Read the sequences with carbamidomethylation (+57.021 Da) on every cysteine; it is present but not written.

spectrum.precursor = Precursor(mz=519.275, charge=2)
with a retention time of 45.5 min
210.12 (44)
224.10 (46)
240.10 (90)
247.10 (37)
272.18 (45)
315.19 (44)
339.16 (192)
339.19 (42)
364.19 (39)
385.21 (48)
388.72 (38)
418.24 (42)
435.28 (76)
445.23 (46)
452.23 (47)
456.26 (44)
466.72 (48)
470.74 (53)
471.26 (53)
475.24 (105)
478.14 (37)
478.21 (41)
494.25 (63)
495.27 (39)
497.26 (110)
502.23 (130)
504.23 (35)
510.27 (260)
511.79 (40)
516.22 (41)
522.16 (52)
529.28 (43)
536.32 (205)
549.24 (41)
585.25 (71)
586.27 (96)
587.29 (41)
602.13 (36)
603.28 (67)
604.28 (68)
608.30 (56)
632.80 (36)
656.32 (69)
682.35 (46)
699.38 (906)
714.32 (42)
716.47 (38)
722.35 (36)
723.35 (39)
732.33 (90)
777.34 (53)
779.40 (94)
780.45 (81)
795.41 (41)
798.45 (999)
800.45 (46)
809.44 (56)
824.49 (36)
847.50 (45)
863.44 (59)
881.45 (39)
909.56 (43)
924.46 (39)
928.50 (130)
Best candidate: QE(-h2o)VYTFLR
Confidence: strong
Calculated mass: 1036.5342 Da; Backbone bonds with an ion: 5 of 7; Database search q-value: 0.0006
Assignments:
210.12 (44) (none)
224.10 (46) (none)
240.10 (90) (b2)
247.10 (37) (none)
272.18 (45) (none)
315.19 (44) (none)
339.16 (192) (b3)
339.19 (42) (none)
364.19 (39) (internal VYT)
385.21 (48) (none)
388.72 (38) (none)
418.24 (42) (y3-NH3)
435.28 (76) (y3)
445.23 (46) (none)
452.23 (47) (none)
456.26 (44) (none)
466.72 (48) (none)
470.74 (53) (none)
471.26 (53) (none)
475.24 (105) (none)
478.14 (37) (none)
478.21 (41) (none)
494.25 (63) (none)
495.27 (39) (none)
497.26 (110) (none)
502.23 (130) (b4)
504.23 (35) (none)
510.27 (260) (p-H2O 2+)
511.79 (40) (none)
516.22 (41) (none)
522.16 (52) (none)
529.28 (43) (none)
536.32 (205) (y4)
549.24 (41) (none)
585.25 (71) (none)
586.27 (96) (none)
587.29 (41) (none)
602.13 (36) (none)
603.28 (67) (b5)
604.28 (68) (none)
608.30 (56) (none)
632.80 (36) (none)
656.32 (69) (none)
682.35 (46) (y5-NH3)
699.38 (906) (y5)
714.32 (42) (none)
716.47 (38) (none)
722.35 (36) (none)
723.35 (39) (none)
732.33 (90) (b6-H2O)
777.34 (53) (none)
779.40 (94) (none)
780.45 (81) (y6-H2O)
795.41 (41) (none)
798.45 (999) (y6)
800.45 (46) (none)
809.44 (56) (none)
824.49 (36) (none)
847.50 (45) (none)
863.44 (59) (b7)
881.45 (39) (none)
909.56 (43) (none)
924.46 (39) (none)
928.50 (130) (none)

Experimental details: The sample originates from Adineta vaga. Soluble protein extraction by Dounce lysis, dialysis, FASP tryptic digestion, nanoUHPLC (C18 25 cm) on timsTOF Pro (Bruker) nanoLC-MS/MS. The sample: material: whole animal soluble protein extract. Proteins were proteolysed with trypsin. Source instrument: timsTOF Pro.